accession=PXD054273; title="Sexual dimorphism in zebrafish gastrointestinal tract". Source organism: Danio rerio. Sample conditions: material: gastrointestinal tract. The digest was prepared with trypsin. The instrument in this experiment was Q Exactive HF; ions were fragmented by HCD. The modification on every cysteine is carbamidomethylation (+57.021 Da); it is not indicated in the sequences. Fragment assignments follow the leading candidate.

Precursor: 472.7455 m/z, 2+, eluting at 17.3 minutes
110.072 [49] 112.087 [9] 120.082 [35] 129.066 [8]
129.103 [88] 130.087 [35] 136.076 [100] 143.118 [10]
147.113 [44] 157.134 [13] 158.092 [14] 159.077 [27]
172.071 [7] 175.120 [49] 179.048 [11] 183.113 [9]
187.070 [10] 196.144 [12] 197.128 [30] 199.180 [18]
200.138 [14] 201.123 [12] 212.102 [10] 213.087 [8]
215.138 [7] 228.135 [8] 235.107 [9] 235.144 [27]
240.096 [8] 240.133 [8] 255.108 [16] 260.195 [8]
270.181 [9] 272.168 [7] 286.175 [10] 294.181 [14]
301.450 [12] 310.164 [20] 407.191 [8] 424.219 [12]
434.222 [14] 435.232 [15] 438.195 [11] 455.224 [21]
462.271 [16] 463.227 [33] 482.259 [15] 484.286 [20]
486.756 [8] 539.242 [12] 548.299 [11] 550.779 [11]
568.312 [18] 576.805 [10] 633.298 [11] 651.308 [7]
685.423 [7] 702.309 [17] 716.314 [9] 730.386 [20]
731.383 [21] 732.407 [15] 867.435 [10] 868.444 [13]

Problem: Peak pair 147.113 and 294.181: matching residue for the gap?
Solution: That is a gap of 147.068, so it matches phenylalanine (F) (residue mass 147.068).

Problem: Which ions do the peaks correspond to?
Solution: immonium H = 110.072; immonium F = 120.082; y1-H2O = 129.103; y1-NH3 = 130.087; y1 = 147.113; b2 = 213.087; y2 = 294.181; y5++ = 310.164; a4 = 435.232; b4 = 463.227; y4 = 482.259; b6-H2O = 633.298; b6 = 651.308; y6 = 732.407

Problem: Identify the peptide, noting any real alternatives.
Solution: [Gln->pyro-Glu]-QTIHSTFK, probability 99%

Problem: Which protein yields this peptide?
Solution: ATP-binding cassette sub-family D member 3 (abcd3a, A0A8M9PXC6), residues 289 to 296.